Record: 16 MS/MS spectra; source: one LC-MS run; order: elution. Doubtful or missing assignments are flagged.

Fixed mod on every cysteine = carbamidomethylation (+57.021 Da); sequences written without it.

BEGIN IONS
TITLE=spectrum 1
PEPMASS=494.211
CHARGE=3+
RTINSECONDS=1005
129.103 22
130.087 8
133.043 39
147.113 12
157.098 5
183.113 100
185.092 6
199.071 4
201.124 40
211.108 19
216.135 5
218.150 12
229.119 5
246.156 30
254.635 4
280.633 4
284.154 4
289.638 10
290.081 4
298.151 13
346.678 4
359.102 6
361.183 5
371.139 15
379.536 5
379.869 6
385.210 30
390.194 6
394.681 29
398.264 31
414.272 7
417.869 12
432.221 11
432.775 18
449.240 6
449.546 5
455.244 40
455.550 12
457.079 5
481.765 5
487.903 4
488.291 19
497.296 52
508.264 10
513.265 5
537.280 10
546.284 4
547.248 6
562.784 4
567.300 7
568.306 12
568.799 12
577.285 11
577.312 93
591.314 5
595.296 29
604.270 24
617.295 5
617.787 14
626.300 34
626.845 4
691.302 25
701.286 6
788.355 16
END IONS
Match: GS(ph)RPQSPSGDADAR
ID confidence: moderate
Runners-up: GSRPQS(ph)PSGDADAR (very low)
Peaks accounted for (first sequence):
246.156	y2
361.183	y3
432.221	y4
547.248	y5
604.270	y6
691.302	y7
788.355	y8
394.681	y8++
508.264	b5-H3PO4
254.635	b5-H3PO4++
595.296	b6-H3PO4
298.151	b6-H3PO4++
346.678	b7-H3PO4++
390.194	b8-H3PO4++

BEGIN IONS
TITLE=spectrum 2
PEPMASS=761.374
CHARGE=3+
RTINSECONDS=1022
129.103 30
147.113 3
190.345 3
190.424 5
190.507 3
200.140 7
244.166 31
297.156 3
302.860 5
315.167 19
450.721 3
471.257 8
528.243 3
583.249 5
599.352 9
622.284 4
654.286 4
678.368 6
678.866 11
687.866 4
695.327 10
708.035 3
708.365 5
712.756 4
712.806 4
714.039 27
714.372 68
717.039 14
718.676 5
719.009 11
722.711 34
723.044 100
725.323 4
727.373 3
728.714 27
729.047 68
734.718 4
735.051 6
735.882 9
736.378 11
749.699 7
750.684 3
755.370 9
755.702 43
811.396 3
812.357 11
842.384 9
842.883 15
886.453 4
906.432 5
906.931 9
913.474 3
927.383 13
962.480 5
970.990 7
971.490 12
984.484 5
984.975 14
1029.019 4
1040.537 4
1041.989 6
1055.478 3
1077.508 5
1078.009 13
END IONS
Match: KADGVKPQTNSTKN(deam)SAAATS(ph)PK
ID confidence: high
Peaks accounted for:
147.113	y1
244.166	y2
583.249	y5
654.286	y6
725.323	y7
812.357	y8
927.383	y9
1055.478	y10
528.243	y10++
622.284	y12++
842.384	y16++
906.432	y17++
984.484	y19++
1041.989	y20++
1077.508	y21++
718.676	y21+++
200.140	b2
315.167	b3
471.257	b5
599.352	b6
678.368	b13++
735.882	b14++
129.103	y1-H2O
714.372	y8-H3PO4
297.156	b3-H2O
727.373	b14-NH3++
970.990	b20-H3PO4++
728.714	p-H3PO4+++
755.370	p-H2O+++
755.702	p-NH3+++
719.009	y21+++ M+1
729.047	p-H3PO4+++ M+1
736.378	b14++ M+1
842.883	y16++ M+1
906.931	y17++ M+1
971.490	b20-H3PO4++ M+1

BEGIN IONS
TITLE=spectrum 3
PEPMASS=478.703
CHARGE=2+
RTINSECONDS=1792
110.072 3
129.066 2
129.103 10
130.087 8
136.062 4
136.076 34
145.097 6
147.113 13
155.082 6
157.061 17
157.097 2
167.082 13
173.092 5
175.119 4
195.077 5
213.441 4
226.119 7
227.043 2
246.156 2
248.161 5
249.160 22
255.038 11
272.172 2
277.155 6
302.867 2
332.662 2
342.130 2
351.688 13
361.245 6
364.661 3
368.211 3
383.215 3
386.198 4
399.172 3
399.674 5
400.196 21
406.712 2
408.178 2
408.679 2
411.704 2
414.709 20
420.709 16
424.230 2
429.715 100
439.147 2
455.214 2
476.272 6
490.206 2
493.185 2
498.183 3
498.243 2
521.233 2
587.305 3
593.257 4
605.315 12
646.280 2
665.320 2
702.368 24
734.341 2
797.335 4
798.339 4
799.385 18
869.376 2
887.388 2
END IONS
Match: SS(ph)PEDLTK
ID confidence: high
Peaks accounted for:
147.113	y1
248.161	y2
361.245	y3
476.272	y4
605.315	y5
702.368	y6
351.688	y6++
255.038	b2
129.103	y1-H2O
130.087	y1-NH3
587.305	y5-H2O
386.198	y7-H3PO4++
157.061	b2-H3PO4
498.183	b5-H3PO4
227.043	a2
429.715	p-H3PO4++
342.130	internal-PED
455.214	internal-PEDL

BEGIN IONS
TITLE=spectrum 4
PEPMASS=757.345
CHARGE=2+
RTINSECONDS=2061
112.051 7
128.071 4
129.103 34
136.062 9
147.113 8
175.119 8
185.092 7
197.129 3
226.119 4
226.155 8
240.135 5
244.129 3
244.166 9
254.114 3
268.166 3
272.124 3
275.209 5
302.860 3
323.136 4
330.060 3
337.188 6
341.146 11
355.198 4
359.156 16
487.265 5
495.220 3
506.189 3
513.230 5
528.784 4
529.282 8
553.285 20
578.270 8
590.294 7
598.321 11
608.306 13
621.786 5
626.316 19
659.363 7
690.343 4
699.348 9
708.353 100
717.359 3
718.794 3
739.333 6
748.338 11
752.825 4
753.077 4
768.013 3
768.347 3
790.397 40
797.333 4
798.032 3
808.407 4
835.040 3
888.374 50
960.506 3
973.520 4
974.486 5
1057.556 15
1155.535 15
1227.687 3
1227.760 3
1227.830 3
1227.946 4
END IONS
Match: PSSSPGIPAS(ph)PGSHR
ID confidence: very high
Peaks accounted for:
175.119	y1
553.285	y5
888.374	y8
1155.535	y11
578.270	y11++
621.786	y12++
185.092	b2
272.124	b3
359.156	b4
513.230	b6
626.316	b7
790.397	y8-H3PO4
960.506	y10-H3PO4
1057.556	y11-H3PO4
529.282	y11-H3PO4++
254.114	b3-H2O
341.146	b4-H2O
495.220	b6-H2O
608.306	b7-H2O
244.129	a3
598.321	a7
708.353	p-H3PO4++
748.338	p-H2O++
268.166	internal-PGI
355.198	internal-SPGI

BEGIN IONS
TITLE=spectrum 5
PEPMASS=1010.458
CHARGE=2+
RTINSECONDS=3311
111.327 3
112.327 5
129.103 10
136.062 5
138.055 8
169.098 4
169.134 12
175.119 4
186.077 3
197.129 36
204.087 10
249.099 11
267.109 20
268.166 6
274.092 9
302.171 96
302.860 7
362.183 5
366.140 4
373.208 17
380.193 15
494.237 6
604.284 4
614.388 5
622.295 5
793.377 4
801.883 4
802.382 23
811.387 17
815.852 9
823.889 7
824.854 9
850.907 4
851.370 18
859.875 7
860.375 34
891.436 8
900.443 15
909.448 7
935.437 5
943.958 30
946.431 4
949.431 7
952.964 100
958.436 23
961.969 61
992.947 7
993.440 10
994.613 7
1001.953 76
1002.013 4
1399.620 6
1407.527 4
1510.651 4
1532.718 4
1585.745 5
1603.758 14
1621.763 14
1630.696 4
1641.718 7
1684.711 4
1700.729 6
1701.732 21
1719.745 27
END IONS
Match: EHLNQGSSQET(ph)DKLAPVS
ID confidence: low
Runners-up: EHLNQGSS(ph)QETDKLAPVS (very low); EHLNQGS(ph)SQETDKLAPVS (very low)
Peaks accounted for (first sequence):
302.171	y3
373.208	y4
614.388	y6
267.109	b2
380.193	b3
494.237	b4
622.295	b5
859.875	b15++
249.099	b2-H2O
362.183	b3-H2O
604.284	b5-H2O
1700.729	b15-H2O
268.166	internal-APV

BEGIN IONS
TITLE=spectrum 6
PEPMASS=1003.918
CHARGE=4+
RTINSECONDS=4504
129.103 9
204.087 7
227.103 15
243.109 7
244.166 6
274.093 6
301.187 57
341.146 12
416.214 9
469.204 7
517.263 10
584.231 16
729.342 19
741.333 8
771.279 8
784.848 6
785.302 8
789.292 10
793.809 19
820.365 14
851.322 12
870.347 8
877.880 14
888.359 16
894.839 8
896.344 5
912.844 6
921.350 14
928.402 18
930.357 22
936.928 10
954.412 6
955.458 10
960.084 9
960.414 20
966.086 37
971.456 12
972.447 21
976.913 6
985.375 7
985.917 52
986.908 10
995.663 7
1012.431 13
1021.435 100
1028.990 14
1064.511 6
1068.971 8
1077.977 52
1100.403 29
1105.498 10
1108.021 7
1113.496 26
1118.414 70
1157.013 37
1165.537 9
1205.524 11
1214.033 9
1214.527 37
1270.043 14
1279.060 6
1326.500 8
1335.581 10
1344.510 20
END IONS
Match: EDEKGDDVDDPENQNS(ph)ALADTDASGGLTKESPDTN(deam)GPK
ID confidence: high
Peaks accounted for:
244.166	y2
301.187	y3
416.214	y4
517.263	y5
729.342	y7
1157.013	y23++
1214.033	y24++
789.292	b7
888.359	b8
1118.414	b10
1344.510	b12
793.809	b14++
129.103	y1-H2O
936.928	y19-H2O++
972.447	y20-H2O++
1028.990	y21-H2O++
1064.511	y22-H2O++
1108.021	y23-H3PO4++
1205.524	y24-NH3++
771.279	b7-H2O
870.347	b8-H2O
985.375	b9-H2O
1100.403	b10-H2O
1326.500	b12-H2O
785.302	b14-NH3++
227.103	internal-PE
243.109	internal-NQ
341.146	internal-PEN
469.204	internal-PENQ

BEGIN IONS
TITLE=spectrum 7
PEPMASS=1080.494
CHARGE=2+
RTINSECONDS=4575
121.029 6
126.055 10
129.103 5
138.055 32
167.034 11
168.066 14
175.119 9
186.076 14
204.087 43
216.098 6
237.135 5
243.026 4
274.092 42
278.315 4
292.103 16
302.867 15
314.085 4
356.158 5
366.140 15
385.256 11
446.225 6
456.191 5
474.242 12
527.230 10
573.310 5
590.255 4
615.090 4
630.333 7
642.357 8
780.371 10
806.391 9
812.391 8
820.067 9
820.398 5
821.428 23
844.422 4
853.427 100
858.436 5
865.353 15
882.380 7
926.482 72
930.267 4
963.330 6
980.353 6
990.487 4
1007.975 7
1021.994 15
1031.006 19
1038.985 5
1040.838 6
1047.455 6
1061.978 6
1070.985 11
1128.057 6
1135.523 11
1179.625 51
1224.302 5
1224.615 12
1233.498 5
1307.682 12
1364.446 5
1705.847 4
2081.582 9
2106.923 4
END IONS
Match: QSGT(ph)PPGM(ox)GAPGVPGAAGVGGAGGR selected as M+1
ID confidence: high
Runners-up: QS(ph)GTPPGM(ox)GAPGVPGAAGVGGAGGR selected as M+1 (very low)
Peaks accounted for (first sequence):
175.119	y1
474.242	y6
573.310	y7
630.333	y8
926.482	y12
1179.625	y15
1307.682	y17
1705.847	y21
853.427	y21++
216.098	b2
980.353	b10
1233.498	b13
821.428	y21-CH4SO++
356.158	b4-H3PO4
882.380	b10-H3PO4
963.330	b10-NH3
1135.523	b13-H3PO4
1031.006	p-H3PO4++
1070.985	p-H2O++
456.191	internal-PPGM(ox)G
527.230	internal-PPGM(ox)GA

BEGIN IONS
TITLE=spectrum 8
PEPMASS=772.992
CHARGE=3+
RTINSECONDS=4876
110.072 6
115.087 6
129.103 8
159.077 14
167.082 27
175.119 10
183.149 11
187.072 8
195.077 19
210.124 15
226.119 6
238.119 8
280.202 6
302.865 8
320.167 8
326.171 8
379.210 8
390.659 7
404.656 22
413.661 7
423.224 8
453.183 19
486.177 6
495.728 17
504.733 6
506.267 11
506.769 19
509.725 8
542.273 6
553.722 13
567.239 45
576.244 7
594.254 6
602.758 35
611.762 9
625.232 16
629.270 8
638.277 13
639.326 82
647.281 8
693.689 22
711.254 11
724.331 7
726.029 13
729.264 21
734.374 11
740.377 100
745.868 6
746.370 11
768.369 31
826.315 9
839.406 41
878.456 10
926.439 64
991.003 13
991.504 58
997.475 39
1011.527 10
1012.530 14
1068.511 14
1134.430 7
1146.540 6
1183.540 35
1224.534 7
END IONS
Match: TCHSSSS(ph)PPIDAASAEPYGFR
ID confidence: low
Runners-up: TCHSS(ph)SSPPIDAASAEPYGFR (very low); TCHSSS(ph)SPPIDAASAEPYGFR (very low)
Peaks accounted for (first sequence):
175.119	y1
379.210	y3
542.273	y4
639.326	y5
320.167	y5++
768.369	y6
839.406	y7
926.439	y8
997.475	y9
1068.511	y10
1183.540	y11
745.868	y14++
486.177	b4
1134.430	b10
625.232	b11++
729.264	b7-H3PO4
826.315	b8-H3PO4
413.661	b8-H3PO4++
576.244	b11-H3PO4++
611.762	b12-H3PO4++
647.281	b13-H3PO4++
326.171	internal-PID
423.224	internal-PPID
110.072	immonium H

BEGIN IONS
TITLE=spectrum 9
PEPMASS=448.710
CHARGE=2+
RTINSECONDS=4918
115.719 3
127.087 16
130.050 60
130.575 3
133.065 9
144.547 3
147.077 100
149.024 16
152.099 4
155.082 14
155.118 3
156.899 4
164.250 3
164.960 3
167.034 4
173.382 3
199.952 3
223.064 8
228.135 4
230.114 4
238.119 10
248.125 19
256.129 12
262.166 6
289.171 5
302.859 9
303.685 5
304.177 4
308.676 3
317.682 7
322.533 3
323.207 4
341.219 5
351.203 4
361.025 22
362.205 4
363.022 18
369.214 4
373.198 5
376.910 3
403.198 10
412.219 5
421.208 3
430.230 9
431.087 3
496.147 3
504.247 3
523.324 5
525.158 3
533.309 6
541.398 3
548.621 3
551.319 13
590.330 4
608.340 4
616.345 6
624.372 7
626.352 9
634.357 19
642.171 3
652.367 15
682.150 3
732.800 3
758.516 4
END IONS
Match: GPTIS(ph)LTQ
ID confidence: very high
Peaks accounted for:
147.077	y1
248.125	y2
155.082	b2
256.129	b3
369.214	b4
130.050	y1-NH3
230.114	y2-H2O
430.230	y4-H3PO4
238.119	b3-H2O
351.203	b4-H2O
551.319	b6-H3PO4
652.367	b7-H3PO4
127.087	a2
228.135	a3
341.219	a4

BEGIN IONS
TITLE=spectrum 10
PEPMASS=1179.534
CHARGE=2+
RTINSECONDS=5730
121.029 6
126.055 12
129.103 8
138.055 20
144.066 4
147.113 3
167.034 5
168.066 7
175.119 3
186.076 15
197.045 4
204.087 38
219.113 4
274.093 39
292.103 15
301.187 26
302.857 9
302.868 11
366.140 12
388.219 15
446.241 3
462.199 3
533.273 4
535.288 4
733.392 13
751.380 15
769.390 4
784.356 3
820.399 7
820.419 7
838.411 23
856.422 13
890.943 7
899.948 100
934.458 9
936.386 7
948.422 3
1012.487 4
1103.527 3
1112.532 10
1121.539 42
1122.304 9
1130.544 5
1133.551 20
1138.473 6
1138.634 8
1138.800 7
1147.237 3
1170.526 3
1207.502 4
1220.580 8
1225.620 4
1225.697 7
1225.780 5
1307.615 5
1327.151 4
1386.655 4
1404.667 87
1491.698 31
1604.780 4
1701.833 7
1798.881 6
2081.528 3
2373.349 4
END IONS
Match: FASSS(ph)PPLSPSSPSESPTFSPGK
ID confidence: high
Peaks accounted for:
147.113	y1
301.187	y3
388.219	y4
535.288	y5
733.392	y7
820.419	y8
1133.551	y11
1220.580	y12
1307.615	y13
1404.667	y14
1491.698	y15
1604.780	y16
1701.833	y17
1798.881	y18
899.948	y18++
219.113	b2
1138.473	b11
129.103	y1-H2O
1386.655	y14-H2O
890.943	y18-H2O++
934.458	y19-H3PO4++
462.199	b5-H3PO4
769.390	b8-H3PO4
856.422	b9-H3PO4
936.386	b9-H2O
1207.502	b12-H2O
1130.544	p-H3PO4++
1170.526	p-H2O++

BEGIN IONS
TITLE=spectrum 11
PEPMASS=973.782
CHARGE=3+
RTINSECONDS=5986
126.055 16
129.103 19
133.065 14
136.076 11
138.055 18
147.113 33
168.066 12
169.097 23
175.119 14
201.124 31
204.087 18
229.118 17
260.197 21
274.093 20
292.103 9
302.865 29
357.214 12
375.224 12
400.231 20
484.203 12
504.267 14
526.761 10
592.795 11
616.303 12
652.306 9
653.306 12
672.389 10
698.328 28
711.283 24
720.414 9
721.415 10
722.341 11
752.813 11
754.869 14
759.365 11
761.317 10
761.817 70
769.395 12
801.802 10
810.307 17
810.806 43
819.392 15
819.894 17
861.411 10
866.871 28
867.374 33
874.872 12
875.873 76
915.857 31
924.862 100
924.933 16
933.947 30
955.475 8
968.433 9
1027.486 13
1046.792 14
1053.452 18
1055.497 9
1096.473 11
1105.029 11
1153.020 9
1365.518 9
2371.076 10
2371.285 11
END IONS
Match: PIMHHPPNQIDDLETQWGVGSS(ph)PQR
ID confidence: moderate
Runners-up: PIMHHPPNQIDDLETQWGVGS(ph)SPQR (very low)
Peaks accounted for (first sequence):
175.119	y1
400.231	y3
711.283	y6
867.374	y8
1053.452	y9
616.303	b5
526.761	b9++
698.328	b12++
754.869	b13++
819.392	b14++
933.947	b16++
1055.497	b18++
1105.029	b19++
769.395	y8-H3PO4
955.475	y9-H3PO4
592.795	y11-H3PO4++
924.933	b16-H2O++
819.894	b14++ M+1

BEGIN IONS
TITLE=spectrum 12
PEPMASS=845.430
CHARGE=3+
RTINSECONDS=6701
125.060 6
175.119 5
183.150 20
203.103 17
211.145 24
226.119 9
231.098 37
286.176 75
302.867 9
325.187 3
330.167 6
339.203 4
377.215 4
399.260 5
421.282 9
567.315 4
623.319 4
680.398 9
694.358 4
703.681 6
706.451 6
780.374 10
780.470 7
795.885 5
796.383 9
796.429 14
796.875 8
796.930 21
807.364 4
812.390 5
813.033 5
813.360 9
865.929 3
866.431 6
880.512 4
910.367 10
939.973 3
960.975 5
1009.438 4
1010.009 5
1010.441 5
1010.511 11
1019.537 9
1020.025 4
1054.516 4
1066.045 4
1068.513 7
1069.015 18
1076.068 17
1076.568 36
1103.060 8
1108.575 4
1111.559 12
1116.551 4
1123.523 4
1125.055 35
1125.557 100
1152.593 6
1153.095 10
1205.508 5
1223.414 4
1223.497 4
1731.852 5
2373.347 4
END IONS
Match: TEVSSSIYFHKPRES(ph)PPLLPLG
ID confidence: low
Runners-up: TEVS(ph)SSIYFHKPRESPPLLPLG (very low); TEVSS(ph)SIYFHKPRESPPLLPLG (very low)
Peaks accounted for (first sequence):
286.176	y3
399.260	y4
706.451	y7
1103.060	y19++
1152.593	y20++
231.098	b2
330.167	b3
1068.513	b18++
1125.055	b19++
865.929	b15-H3PO4++
1076.068	b19-H3PO4++
1116.551	b19-NH3++
203.103	a2
421.282	internal-PPLL
866.431	b15-H3PO4++ M+1
1069.015	b18++ M+1
1076.568	b19-H3PO4++ M+1
1153.095	y20++ M+1

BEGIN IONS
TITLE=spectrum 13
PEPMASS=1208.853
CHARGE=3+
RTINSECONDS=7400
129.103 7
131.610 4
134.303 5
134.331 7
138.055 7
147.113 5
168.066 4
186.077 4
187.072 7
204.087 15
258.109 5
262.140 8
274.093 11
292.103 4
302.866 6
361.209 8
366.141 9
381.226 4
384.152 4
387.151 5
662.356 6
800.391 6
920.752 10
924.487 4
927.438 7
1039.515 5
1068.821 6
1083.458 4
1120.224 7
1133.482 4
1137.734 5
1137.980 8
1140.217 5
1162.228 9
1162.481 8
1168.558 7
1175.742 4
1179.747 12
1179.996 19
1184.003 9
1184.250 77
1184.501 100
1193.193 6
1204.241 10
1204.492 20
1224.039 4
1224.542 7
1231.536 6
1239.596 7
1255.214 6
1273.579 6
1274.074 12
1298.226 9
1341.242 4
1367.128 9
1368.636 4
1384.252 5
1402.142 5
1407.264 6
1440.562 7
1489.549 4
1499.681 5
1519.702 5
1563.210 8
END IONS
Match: S(ph)SSSASSFASVVEETEGVDGEDTGLESVSSSGTPHK selected as M+1
ID confidence: very low
Runners-up: SSSSAS(ph)SFASVVEETEGVDGEDTGLESVSSSGTPHK selected as M+1 (very low); SSSS(ph)ASSFASVVEETEGVDGEDTGLESVSSSGTPHK selected as M+1 (very low); SSS(ph)SASSFASVVEETEGVDGEDTGLESVSSSGTPHK selected as M+1 (very low)
Peaks accounted for (first sequence):
147.113	y1
381.226	y3
800.391	y8
1224.039	y24++
1273.579	y25++
1402.142	y28++
129.103	y1-H2O
1224.542	y24++ M+1
1274.074	y25++ M+1

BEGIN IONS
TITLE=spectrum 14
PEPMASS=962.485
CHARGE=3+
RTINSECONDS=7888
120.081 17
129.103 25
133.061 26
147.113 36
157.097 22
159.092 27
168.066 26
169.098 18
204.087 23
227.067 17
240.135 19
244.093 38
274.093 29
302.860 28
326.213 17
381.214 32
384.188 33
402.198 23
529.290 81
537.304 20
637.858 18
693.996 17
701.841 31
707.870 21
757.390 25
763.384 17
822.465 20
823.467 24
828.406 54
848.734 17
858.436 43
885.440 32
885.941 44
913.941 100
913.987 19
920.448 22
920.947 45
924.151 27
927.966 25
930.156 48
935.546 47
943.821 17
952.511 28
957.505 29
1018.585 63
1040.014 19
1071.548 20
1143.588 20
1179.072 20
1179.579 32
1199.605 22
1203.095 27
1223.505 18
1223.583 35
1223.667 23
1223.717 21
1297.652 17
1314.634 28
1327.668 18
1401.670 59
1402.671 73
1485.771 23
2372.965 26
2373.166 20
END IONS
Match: VSWRPPVLT(ph)PTGLSN(deam)GANVTGYGVYAK
ID confidence: high
Peaks accounted for:
147.113	y1
381.214	y3
537.304	y5
757.390	y7
858.436	y8
957.505	y9
1071.548	y10
1199.605	y12
1314.634	y13
1401.670	y14
885.440	y18++
1179.072	y23++
529.290	b4
822.465	b7
935.546	b8
129.103	y1-H2O
828.406	y17-NH3++
169.098	b2-H2O
1018.585	b9-H3PO4
244.093	internal-N(deam)GA
159.092	immonium W
885.941	y18++ M+1
1179.579	y23++ M+1
1402.671	y14 M+1

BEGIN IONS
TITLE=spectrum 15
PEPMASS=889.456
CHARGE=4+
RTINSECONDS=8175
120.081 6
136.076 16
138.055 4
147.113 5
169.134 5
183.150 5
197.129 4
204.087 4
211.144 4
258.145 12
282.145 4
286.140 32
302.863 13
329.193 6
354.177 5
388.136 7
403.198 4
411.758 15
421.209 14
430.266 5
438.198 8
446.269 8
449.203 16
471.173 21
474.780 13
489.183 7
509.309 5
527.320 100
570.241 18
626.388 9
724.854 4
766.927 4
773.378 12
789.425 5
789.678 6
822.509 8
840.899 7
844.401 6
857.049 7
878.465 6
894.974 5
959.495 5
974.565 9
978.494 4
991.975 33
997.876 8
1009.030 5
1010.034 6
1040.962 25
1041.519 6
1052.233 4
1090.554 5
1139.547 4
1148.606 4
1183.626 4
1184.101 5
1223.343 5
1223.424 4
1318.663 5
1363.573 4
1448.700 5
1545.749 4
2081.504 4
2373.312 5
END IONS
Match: N(deam)GIYPLTAFGLPRPQQPQQEEVTS(ph)PVVPPSVK
ID confidence: high
Peaks accounted for:
147.113	y1
430.266	y4
527.320	y5
626.388	y6
822.509	y8
411.758	y8++
1090.554	y10
1318.663	y12
286.140	b3
449.203	b4
978.494	b9
1148.606	b11
509.309	y5-H2O
446.269	y9-H3PO4++
258.145	a3
421.209	a4
169.134	internal-PV-CO
183.150	internal-PL-CO
197.129	internal-PV
211.144	internal-PL
282.145	internal-PPS
354.177	internal-PQQ
120.081	immonium F
136.076	immonium Y

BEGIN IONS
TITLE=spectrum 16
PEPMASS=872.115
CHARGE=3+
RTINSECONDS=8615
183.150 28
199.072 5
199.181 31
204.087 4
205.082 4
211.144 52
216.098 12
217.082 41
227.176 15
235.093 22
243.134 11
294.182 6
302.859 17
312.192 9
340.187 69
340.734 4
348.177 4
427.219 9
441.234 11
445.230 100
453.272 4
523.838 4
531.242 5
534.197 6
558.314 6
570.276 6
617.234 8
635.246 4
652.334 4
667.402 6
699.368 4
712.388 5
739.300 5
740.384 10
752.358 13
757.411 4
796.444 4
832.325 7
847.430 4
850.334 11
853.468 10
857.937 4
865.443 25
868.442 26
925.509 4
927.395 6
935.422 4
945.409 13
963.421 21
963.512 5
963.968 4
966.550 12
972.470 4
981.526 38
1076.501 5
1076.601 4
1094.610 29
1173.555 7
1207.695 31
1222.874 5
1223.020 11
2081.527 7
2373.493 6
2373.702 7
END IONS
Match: IIPTLEEGLQLPS(ph)PTATSQLPLES
ID confidence: low
Runners-up: IIPTLEEGLQLPSPTATS(ph)QLPLES (very low); IIPTLEEGLQLPSPTAT(ph)SQLPLES (very low); IIPTLEEGLQLPSPT(ph)ATSQLPLES (very low)
Peaks accounted for (first sequence):
235.093	y2
348.177	y3
445.230	y4
558.314	y5
227.176	b2
667.402	b6
796.444	b7
853.468	b8
966.550	b9
1094.610	b10
1207.695	b11
217.082	y2-H2O
427.219	y4-H2O
1076.601	b10-H2O
199.181	a2
294.182	internal-IPT-H2O
312.192	internal-IPT
340.187	internal-PLE
441.234	internal-PTLE
453.272	internal-LPLE
534.197	internal-PS(ph)PTA
570.276	internal-PTLEE
635.246	internal-PS(ph)PTAT

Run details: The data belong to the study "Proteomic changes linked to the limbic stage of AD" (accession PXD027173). Source species: Homo sapiens. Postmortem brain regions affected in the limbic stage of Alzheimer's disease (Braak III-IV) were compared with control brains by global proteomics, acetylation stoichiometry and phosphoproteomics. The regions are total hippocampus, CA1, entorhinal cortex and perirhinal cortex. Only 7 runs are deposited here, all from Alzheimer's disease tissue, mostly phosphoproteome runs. Sample details: material: brain tissue, entorhinal cortex; clinical group: Alzheimer's disease (Braak stage III-IV); extract: Fe(III)-IMAC phosphopeptide enrichment. Protease for the digest: trypsin. Mass spectrometer: Q Exactive HF. Fragmentation method: HCD.